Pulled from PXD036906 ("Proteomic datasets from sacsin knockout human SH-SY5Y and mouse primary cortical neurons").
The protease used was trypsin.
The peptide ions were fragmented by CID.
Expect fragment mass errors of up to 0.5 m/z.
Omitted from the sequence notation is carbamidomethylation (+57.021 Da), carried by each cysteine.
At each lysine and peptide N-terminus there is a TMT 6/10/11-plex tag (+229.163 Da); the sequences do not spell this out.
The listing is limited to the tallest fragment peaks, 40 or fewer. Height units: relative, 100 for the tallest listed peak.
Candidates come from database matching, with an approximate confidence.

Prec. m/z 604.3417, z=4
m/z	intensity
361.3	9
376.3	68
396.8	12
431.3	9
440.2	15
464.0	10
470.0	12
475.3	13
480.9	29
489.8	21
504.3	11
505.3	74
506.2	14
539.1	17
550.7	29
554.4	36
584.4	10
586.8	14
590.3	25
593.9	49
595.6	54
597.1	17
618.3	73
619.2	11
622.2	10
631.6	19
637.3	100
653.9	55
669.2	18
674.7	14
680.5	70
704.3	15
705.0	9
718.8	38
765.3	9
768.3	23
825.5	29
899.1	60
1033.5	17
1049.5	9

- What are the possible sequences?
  {"AHVLAASVEQATQNFLEK": "secure, 99%"}

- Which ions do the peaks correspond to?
  376.3 (y1+) | 505.3 (y2+) | 765.3 (y4+) | 504.3 (y6++) | 590.3 (y8++) | 718.8 (y10++) | 361.3 (b5++) | 396.8 (b6++) | 489.8 (b8++) | 554.4 (b9++) | 653.9 (b11++) | 704.3 (b12++) | 825.5 (b14++) | 899.1 (b15++) | 440.2 (b7++ or y5++) | 618.3 (y3+ or b10++) | 768.3 (y11++ or b13++) | 506.2 (y2+ iso1)